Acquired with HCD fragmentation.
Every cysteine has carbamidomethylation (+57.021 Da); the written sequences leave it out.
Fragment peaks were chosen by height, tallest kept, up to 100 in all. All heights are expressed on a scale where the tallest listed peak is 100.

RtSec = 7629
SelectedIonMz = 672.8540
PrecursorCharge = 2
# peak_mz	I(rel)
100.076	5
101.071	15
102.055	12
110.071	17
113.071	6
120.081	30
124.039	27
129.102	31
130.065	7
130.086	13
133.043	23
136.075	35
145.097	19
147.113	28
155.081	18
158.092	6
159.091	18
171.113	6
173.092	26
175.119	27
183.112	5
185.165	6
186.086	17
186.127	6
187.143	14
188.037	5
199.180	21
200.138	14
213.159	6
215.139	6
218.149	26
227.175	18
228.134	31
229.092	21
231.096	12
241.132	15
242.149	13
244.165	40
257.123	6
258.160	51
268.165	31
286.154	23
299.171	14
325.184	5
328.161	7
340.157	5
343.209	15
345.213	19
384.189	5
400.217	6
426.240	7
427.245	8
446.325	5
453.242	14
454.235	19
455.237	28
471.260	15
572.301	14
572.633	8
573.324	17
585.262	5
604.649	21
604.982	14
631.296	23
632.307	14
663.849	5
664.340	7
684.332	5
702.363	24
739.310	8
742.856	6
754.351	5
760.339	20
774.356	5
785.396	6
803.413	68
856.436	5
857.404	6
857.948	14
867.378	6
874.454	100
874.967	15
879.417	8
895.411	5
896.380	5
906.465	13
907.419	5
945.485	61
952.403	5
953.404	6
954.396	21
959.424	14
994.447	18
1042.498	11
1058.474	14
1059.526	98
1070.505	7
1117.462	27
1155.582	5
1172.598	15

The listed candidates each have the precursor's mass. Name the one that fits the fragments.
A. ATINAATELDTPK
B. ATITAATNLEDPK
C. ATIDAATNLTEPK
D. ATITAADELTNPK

Choice A, ATINAATELDTPK. Matched b and y ions: 13 for A, 5 for B, 5 for C and 5 for D.

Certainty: confident
Fragment annotation: 147.11 -> y1+; 244.17 -> y2+; 345.21 -> y3+; 573.32 -> y5+; 702.36 -> y6+; 803.41 -> y7+; 874.45 -> y8+; 945.49 -> y9+; 1059.53 -> y10+; 1172.60 -> y11+; 173.09 -> b2+; 400.22 -> b4+; 471.26 -> b5+; 129.10 -> y1-H2O+; 130.09 -> y1-NH3+; 785.40 -> y7-H2O+; 856.44 -> y8-H2O+; 1042.50 -> y10-NH3+; 1155.58 -> y11-NH3+; 155.08 -> b2-H2O+; 268.17 -> b3-H2O+; 453.24 -> b5-H2O+; 454.24 -> b5-NH3+; 145.10 -> a2+; 663.85 -> precursor-H2O++; 664.34 -> precursor-NH3++; 257.12 -> int(NAA); 299.17 -> int(INA); 102.06 -> imm E